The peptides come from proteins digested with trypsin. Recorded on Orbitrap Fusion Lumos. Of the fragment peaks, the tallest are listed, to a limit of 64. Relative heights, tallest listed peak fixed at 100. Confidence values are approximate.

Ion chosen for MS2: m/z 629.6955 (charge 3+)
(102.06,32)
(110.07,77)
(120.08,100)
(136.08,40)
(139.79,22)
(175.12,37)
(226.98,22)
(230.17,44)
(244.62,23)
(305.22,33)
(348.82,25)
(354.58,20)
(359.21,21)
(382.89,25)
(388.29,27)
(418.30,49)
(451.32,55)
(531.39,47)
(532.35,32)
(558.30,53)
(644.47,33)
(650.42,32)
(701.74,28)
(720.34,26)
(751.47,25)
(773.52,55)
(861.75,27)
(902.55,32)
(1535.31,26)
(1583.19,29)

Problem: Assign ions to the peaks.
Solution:
175.12  y1
558.30  y5
418.30  b1
531.39  b2
644.47  b3
773.52  b4
902.55  b5
102.06  imm E
305.22  tag ion

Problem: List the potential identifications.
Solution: [TMTpro]-LLLEEALQDSPQAR
Probability correct: 90%
Not ruled out: none in contention

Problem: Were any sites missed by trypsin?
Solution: There are none.

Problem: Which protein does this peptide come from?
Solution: DCC-interacting protein 13-beta (Appl2, Q8K3G9), residues 7 to 20.

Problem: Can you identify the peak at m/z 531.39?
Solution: m/z 531.39 is b2: the first 2 residues (LL), charge 1+.